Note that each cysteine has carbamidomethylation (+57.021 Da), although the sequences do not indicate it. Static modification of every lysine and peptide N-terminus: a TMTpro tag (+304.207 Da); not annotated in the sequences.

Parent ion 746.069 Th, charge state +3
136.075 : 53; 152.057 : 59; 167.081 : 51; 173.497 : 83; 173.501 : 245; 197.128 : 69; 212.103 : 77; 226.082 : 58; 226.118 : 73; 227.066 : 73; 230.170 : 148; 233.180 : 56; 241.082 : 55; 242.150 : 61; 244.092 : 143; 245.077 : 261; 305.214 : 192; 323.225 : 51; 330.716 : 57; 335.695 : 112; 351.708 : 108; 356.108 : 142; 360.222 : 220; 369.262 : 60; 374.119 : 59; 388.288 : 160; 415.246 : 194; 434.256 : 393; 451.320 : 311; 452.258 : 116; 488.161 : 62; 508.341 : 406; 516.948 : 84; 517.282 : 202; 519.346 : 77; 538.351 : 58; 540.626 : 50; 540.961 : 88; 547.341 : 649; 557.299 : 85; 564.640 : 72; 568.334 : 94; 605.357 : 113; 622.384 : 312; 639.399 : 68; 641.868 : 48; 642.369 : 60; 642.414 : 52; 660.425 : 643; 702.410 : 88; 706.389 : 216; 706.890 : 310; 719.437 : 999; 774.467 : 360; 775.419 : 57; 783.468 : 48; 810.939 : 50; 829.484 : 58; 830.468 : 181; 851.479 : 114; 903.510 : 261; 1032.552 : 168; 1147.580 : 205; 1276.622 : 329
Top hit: EILNEEDEIQPNGK (99%)
Mods: only the fixed ones
Formula: C84[13C]14H160N20[15N]4O34
Theoretical neutral mass: 2235.1880 Da
Measured neutral mass: 2235.185 Da
Stretches of unproven order: I9-Q10
Peak identities:
- internal PN, 212.10
- internal NE-H2O, 226.08
- internal QP, 226.12
- internal ED-H2O, 227.07
- internal IQ, 242.15
- internal NE, 244.09
- internal ED, 245.08
- tag ion, 305.21
- y(4)-NH3++, 351.71
- internal EED-H2O, 356.11
- y(4)++, 360.22
- internal EED, 374.12
- b(1), 434.26
- y(1), 451.32
- internal NEED, 488.16
- y(2), 508.34
- a(2), 519.35
- b(2), 547.34
- y(3)-NH3, 605.36
- y(3), 622.38
- b(3)-H2O, 642.41
- b(3), 660.43
- y(4)-NH3, 702.41
- y(4), 719.44
- b(4), 774.47
- y(5)-NH3, 830.47
- b(5), 903.51
- b(6), 1032.55
- b(7), 1147.58
- b(8), 1276.62

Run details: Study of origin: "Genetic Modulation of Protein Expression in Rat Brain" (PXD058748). In terms of species, the sample is from Rattus norvegicus. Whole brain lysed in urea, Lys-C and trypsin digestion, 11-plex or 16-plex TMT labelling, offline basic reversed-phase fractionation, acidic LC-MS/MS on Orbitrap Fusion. Experimental condition: material: whole brain. The sample was digested using trypsin. Instrument and fragmentation method: Orbitrap Fusion, HCD.